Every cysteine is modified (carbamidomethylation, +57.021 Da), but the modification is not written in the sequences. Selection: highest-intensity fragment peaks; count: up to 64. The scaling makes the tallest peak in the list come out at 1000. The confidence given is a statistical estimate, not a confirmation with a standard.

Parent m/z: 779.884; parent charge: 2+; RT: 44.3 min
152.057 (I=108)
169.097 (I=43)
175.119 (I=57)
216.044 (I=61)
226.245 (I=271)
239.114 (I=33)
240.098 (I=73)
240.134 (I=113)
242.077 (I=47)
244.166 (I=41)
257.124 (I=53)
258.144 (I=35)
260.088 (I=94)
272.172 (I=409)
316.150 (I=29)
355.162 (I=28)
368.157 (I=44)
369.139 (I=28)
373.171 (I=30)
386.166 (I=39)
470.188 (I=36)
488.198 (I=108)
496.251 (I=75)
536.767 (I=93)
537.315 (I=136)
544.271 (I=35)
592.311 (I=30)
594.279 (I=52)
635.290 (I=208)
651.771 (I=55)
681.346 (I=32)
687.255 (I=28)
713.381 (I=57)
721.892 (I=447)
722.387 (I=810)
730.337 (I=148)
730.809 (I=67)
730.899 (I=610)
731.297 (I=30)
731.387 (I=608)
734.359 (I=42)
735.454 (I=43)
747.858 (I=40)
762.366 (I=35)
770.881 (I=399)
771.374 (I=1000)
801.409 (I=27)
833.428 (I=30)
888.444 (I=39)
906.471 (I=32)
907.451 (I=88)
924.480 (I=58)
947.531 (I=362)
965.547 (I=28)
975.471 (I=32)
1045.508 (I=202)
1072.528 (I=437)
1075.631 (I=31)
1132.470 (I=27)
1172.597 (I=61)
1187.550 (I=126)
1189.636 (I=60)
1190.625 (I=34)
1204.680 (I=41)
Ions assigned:
175.12	y_1
239.11	b_2-H2O
240.10	b_2-NH3
240.13	int EK-H2O
257.12	b_2
258.14	int EK
272.17	y_2
355.16	b_6-NH3^2
368.16	b_3-H2O
369.14	b_3-NH3
386.17	b_3
496.25	b_4-H2O
537.32	y_5-H3PO4
635.29	y_5
730.90	parent-H3PO4^2
734.36	y_6
735.45	y_7-H3PO4
770.88	parent-H2O^2
771.37	parent-NH3^2
833.43	y_7
906.47	b_8-H2O
907.45	b_8-NH3
924.48	b_8
947.53	y_9-H3PO4
1045.51	y_9
1075.63	y_10-H3PO4
Call: QQEKPDVVPVS[Phospho]PR, probability 99%
Calculated mass: 1557.7552 Da
Share of listed intensity explained: 49%
Bonds covered: 8 of 12
Order not shown by the fragments: P5-D6, P9-S11
Probably co-isolated: DGSLDPSSGSIGNEPK (2+), giving y_2 244.17, b_3 260.09, b_4 373.17, b_5 488.20, y_5 544.27, y_8 801.41, y_9 888.44, y_10 975.47, y_11 1072.53, y_12 1187.55

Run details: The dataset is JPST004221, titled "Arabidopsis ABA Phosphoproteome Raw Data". Species of origin: Arabidopsis thaliana. Conditions of this sample: strain: Col-0; genotype: wild type; material: root; treatment: abscisic acid (ABA); dose: 50 µM; time: 0 min; extract: phosphopeptide enrichment (HAMMOC). Proteins were cut into peptides with trypsin. Note that the data were acquired on Q Exactive with HCD fragmentation.